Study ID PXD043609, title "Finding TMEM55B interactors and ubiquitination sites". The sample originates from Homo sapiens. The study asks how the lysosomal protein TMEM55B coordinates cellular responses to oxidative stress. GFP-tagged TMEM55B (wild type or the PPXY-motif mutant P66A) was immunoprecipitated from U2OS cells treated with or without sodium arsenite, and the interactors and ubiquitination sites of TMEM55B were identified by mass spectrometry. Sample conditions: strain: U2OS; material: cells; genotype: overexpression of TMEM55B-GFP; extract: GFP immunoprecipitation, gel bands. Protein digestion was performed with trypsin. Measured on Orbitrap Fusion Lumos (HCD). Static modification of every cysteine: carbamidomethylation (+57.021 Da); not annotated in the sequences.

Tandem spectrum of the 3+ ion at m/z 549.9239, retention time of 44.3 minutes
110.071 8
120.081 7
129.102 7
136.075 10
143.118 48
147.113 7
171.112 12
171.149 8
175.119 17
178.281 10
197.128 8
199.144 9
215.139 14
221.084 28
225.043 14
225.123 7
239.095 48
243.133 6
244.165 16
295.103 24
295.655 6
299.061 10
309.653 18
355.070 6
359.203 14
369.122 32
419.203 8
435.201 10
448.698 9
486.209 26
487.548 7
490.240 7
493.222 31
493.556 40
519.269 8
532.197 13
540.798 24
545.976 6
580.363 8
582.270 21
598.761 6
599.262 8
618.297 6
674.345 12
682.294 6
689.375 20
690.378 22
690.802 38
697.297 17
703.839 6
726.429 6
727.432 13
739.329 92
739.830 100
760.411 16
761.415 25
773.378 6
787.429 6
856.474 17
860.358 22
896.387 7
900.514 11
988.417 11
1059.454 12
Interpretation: GLPPSHAQYDFMER
Certainty: 99%
Could also be: none
Modifications: none
Molecular formula: C73H106N20O22S
Precursor error: -0.8 ppm
Bonds covered: 10 of 13
Taxon: Homo sapiens
Precursor neutral mass: 1646.750 Da
Labelled peaks:
110.071 8 imm. H
120.081 7 imm. F
129.102 7 unknown
136.075 10 imm. Y
143.118 48 a2
147.113 7 unknown
171.112 12 b2
171.149 8 unknown
175.119 17 y1
178.281 10 unknown
197.128 8 unknown
199.144 9 unknown
215.139 14 unknown
221.084 28 unknown
225.043 14 unknown
225.123 7 unknown
239.095 48 unknown
243.133 6 unknown
244.165 16 unknown
295.103 24 unknown
295.655 6 unknown
299.061 10 unknown
309.653 18 unknown
355.070 6 unknown
359.203 14 unknown
369.122 32 unknown
419.203 8 internal PPSH
435.201 10 y3
448.698 9 unknown
486.209 26 unknown
487.548 7 unknown
490.240 7 internal PPSHA
493.222 31 y12^3+
493.556 40 y12^3+ iso1
519.269 8 unknown
532.197 13 unknown
540.798 24 unknown
545.976 6 unknown
580.363 8 unknown
582.270 21 y4
598.761 6 y9^2+
599.262 8 y9^2+ iso1
618.297 6 internal PPSHAQ
674.345 12 unknown
682.294 6 y11-NH3^2+
689.375 20 unknown
690.378 22 unknown
690.802 38 y11^2+
697.297 17 y5
703.839 6 unknown
726.429 6 unknown
727.432 13 unknown
739.329 92 y12^2+
739.830 100 y12^2+ iso1
760.411 16 unknown
761.415 25 unknown
773.378 6 unknown
787.429 6 unknown
856.474 17 unknown
860.358 22 y6
896.387 7 unknown
900.514 11 unknown
988.417 11 y7
1059.454 12 y8